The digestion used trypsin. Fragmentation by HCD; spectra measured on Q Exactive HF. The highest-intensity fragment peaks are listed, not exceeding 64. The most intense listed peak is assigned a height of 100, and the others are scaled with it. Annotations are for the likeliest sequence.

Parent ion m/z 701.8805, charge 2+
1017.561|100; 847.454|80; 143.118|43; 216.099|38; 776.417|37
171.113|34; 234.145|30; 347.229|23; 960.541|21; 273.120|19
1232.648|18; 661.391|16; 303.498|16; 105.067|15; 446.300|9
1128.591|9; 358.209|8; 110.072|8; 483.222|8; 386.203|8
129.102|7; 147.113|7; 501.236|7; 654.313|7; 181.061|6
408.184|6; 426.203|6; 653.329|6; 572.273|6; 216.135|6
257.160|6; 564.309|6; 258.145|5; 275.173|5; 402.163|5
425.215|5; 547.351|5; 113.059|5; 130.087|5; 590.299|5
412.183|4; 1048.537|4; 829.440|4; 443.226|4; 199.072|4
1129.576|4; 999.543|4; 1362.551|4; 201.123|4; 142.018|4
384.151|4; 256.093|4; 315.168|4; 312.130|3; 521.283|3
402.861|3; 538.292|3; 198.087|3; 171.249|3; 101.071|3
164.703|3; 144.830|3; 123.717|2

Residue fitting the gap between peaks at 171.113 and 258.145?
They sit 87.032 apart, and that matches serine (S) (residue mass 87.032).

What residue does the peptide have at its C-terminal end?
The residue is lysine (K).

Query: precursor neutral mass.
First m/z − 1.00728, then × 2: 1401.746 Da.

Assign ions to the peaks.
147.113 is y1+ | 234.145 is y2+ | 347.229 is y3+ | 446.300 is y4+ | 547.351 is y5+ | 661.391 is y6+ | 776.417 is y7+ | 847.454 is y8+ | 960.541 is y9+ | 1017.561 is y10+ | 1232.648 is y12+ | 171.113 is b2+ | 258.145 is b3+ | 386.203 is b4+ | 443.226 is b5+ | 129.102 is y1-H2O+ | 130.087 is y1-NH3+ | 216.135 is y2-H2O+ | 829.440 is y8-H2O+ | 999.543 is y10-H2O+ | 1128.591 is y11-NH3+ | 564.309 is y11-H2O++ | 425.215 is b5-H2O+ | 426.203 is b5-NH3+ | 538.292 is b6-H2O+ | 143.118 is a2+ | 358.209 is a4+ | 198.087 is SQ-H2O internal | 201.123 is IS internal | 216.099 is SQ internal | 273.120 is SQG internal | 315.168 is NTV internal | 402.163 is ADNT internal | 101.071 is imm Q

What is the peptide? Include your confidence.
GISQGLADNTVISK (0.99)

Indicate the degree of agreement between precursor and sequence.
Calculated m/z 701.8805 implies an error of +0.1 ppm.

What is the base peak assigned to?
The peak at m/z 1017.561 belongs to y10+, i.e. the last 10 residues (GLADNTVISK), charge 1+.

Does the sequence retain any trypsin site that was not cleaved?
None were missed.